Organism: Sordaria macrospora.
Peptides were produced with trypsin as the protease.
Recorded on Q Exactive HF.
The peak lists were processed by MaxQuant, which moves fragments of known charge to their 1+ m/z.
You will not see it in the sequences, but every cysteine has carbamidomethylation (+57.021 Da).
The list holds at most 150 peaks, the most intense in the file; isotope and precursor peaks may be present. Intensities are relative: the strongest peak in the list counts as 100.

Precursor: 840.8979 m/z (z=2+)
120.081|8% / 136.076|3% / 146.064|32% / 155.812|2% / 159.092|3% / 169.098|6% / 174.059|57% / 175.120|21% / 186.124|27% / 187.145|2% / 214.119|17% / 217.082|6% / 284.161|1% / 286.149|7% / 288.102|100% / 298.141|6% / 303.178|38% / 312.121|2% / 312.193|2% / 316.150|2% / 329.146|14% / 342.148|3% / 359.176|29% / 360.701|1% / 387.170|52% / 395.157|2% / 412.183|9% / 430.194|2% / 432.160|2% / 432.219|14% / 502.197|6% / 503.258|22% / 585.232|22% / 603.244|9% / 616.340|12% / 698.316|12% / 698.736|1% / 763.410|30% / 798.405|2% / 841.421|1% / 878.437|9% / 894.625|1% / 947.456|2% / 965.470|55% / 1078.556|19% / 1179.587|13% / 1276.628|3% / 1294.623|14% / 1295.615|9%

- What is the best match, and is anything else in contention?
  * [+42.0106]-MNVDTISDFLAEQR - confident, 99%

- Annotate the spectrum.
  imm. F at 120.081, a1 at 146.064, b1 at 174.059, y1 at 175.120, int NV-CO at 186.124, int NV at 214.119, int DT at 217.082, y2-NH3 at 286.149, b2 at 288.102, int VDT-H2O at 298.141, y2 at 303.178, int VDT at 316.150, int NVD at 329.146, a3 at 359.176, b3 at 387.170, int NVDT at 430.194, y3 at 432.219, b4 at 502.197, y4 at 503.258, b5-H2O at 585.232, b5 at 603.244, y5 at 616.340, b6-H2O at 698.316, y6 at 763.410, y7 at 878.437, y8-H2O at 947.456, y8 at 965.470, y9 at 1078.556, y11-H2O at 1276.628, y11 at 1294.623

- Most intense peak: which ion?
  What appears at m/z 288.102 is b2, namely the first 2 residues (MN), charge 1+.